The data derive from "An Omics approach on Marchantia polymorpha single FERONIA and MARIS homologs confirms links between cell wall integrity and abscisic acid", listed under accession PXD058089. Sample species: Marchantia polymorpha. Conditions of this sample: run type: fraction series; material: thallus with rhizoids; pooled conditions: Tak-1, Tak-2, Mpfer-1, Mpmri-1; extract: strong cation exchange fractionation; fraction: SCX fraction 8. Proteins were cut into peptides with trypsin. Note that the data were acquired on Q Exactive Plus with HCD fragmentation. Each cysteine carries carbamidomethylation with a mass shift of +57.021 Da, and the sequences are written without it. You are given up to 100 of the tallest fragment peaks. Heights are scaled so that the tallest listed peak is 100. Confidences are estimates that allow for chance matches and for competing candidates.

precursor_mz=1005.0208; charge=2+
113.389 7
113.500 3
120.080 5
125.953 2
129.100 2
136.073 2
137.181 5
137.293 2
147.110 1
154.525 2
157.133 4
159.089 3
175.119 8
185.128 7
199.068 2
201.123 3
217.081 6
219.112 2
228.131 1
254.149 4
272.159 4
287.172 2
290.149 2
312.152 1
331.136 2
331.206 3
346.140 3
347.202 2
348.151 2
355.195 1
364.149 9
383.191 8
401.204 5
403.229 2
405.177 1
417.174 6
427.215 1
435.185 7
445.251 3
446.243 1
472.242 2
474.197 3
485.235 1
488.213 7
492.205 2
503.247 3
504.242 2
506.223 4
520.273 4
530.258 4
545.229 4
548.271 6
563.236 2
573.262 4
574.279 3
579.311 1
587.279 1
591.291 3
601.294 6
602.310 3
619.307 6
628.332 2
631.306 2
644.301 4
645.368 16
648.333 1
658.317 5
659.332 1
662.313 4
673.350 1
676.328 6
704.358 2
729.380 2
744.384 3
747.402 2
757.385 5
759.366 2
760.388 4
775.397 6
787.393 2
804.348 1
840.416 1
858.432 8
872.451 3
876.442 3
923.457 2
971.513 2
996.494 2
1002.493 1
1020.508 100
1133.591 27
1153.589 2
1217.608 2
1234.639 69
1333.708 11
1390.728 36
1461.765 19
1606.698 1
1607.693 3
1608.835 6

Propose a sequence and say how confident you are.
{"ALSEFAGVTLPYDTVNGVR": "secure, 99%"}

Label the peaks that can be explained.
1020.508 is y9, 1234.639 is y11, 1390.728 is y13, 1133.591 is y10, 1461.765 is y14, 645.368 is y6, 1333.708 is y12, 364.149 is int(SEF), 858.432 is b9-H2O, 383.191 is b4-H2O, 175.119 is y1, 435.185 is int(SEFA), 185.128 is b2, 1608.835 is y15, 619.307 is b6, 601.294 is b6-H2O, 775.397 is b8, 548.271 is b5, 217.081 is int(SE), 676.328 is b7, 401.204 is b4, 757.385 is b8-H2O, 120.080 is F immonium, 658.317 is b7-H2O, 157.133 is a2, 520.273 is a5, 530.258 is b5-H2O, 760.388 is y7, 254.149 is b3-H2O, 272.159 is b3, 445.251 is y4, 876.442 is b9, 331.206 is y3, 201.123 is int(LS), 346.140 is int(SEF-H2O), 747.402 is a8, 219.112 is int(FA), 971.513 is b10-H2O, 923.457 is y8, 136.073 is Y immonium, 1217.608 is y11-NH3, 648.333 is a7, 1002.493 is y9-H2O, 405.177 is int(EFAG)